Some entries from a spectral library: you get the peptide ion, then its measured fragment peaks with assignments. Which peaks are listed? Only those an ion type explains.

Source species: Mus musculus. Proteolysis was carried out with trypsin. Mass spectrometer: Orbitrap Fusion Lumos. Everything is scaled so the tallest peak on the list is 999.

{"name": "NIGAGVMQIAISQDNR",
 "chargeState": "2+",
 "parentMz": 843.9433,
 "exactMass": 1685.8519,
 "ions": [[101.072, 23, "Imm-Q"], [104.053, 50, "Imm-M"], [112.088, 26, "Imm-R-NH3"], [158.093, 43, "y1-NH3"], [175.120, 158, "y1"], [185.130, 34, "int(IA)"], [186.088, 50, "int(GAG)"], [200.140, 999, "a2"], [211.109, 97, "b2-NH3"], [216.099, 33, "int(SQ)"], [228.135, 660, "b2"], [242.152, 24, "int(QI)"], [257.162, 79, "a3"], [260.107, 137, "int(MQ)"], [267.149, 32, "b3-H2O"], [268.130, 45, "b3-NH3"], [272.137, 88, "y2-NH3"], [285.157, 196, "b3"], [289.163, 460, "y2"], [299.173, 204, "int(IGAG)"], [313.191, 25, "int(QIA)"], [356.197, 26, "b4"], [373.194, 47, "int(MQI)"], [385.221, 22, "a5"], [387.165, 26, "y3-NH3"], [396.188, 103, "b5-NH3"], [413.218, 51, "b5"], [416.200, 37, "int(GVMQ)"], [444.228, 35, "int(MQIA)"], [484.290, 44, "a6"], [494.271, 22, "b6-H2O"], [495.259, 36, "b6-NH3"], [512.284, 39, "b6"], [532.250, 41, "y4"], [602.251, 60, "y5-NH3"], [619.281, 286, "y5"], [732.366, 164, "y6"], [786.380, 38, "y7-NH3"], [803.404, 422, "y7"], [916.488, 288, "y8"], [1026.534, 41, "y9-H2O"], [1027.526, 87, "y9-NH3"], [1044.547, 213, "y9"], [1157.578, 22, "y10-H2O"], [1158.555, 38, "y10-NH3"], [1175.589, 400, "y10"], [1274.655, 64, "y11"], [1331.683, 179, "y12"], [1402.720, 48, "y13"], [1442.724, 22, "y14-NH3"]]}
Confidence in the match: 90%

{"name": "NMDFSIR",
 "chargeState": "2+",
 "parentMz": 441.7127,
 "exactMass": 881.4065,
 "ions": [[104.053, 404, "Imm-M"], [112.087, 90, "Imm-R-NH3"], [120.081, 362, "Imm-F"], [158.093, 200, "y1-NH3"], [175.120, 685, "y1"], [218.098, 149, "a2"], [229.066, 212, "b2-NH3"], [246.093, 104, "b2"], [271.178, 216, "y2-NH3"], [288.204, 155, "y2"], [332.126, 105, "int(DFS-H2O)"], [350.136, 139, "int(DFS)"], [358.210, 169, "y3-NH3"], [375.239, 468, "y3"], [522.304, 999, "y4"], [619.324, 87, "y5-H2O"], [637.332, 708, "y5"], [768.376, 96, "y6"]]}
Confidence in the match: 99%

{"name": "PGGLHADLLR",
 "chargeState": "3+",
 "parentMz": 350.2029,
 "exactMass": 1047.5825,
 "ions": [[110.072, 999, "Imm-H"], [155.082, 24, "b2"], [158.094, 39, "y1-NH3"], [175.120, 137, "y1"], [212.103, 77, "b3"], [231.628, 22, "b5++"], [271.178, 31, "y2-NH3"], [288.207, 29, "y2"], [300.158, 39, "int(ADL)"], [324.135, 28, "int(HAD)"], [325.189, 22, "b4"], [362.714, 83, "y6++"], [401.290, 121, "y3"], [516.318, 59, "y4"], [587.355, 199, "y5"], [724.420, 41, "y6"]]}
Confidence in the match: 99%